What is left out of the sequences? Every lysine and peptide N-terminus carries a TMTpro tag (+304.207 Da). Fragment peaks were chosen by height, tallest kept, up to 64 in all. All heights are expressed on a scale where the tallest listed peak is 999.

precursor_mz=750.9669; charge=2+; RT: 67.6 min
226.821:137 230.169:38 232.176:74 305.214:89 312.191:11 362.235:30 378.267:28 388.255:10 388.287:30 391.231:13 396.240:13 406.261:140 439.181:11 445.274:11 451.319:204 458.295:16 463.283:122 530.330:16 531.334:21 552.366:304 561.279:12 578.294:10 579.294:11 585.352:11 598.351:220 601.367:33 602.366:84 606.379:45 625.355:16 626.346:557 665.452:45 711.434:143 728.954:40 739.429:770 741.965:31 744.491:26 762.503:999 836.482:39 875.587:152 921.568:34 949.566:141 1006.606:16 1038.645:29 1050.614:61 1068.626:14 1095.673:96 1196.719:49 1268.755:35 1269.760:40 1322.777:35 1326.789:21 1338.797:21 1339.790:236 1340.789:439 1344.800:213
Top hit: TGYLPITK (prob. 0.99)
Modified residues: only the fixed ones; Chemical formula: C58[13C]14H119N11[15N]4O18; Theoretical neutral mass: 1499.9209 Da; Matched intensity: 70%; Backbone bonds with an ion: 7 of 7; Order not shown by the fragments: none
Interpreted peaks:
305.214	tag ion
312.191	int PIT
378.267	a1+
406.261	b1+
445.274	b2-H2O+
451.319	y1+
463.283	b2+
552.366	y2+
598.351	a3+
626.346	b3+
665.452	y3+
711.434	a4+
739.429	b4+
741.965	precursor-H2O++
744.491	y4-H2O+
762.503	y4+
836.482	b5+
875.587	y5+
921.568	a6+
949.566	b6+
1038.645	y6+
1050.614	b7+
1095.673	y7+

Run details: Digestion protease: trypsin. Which instrument? Orbitrap Fusion Lumos.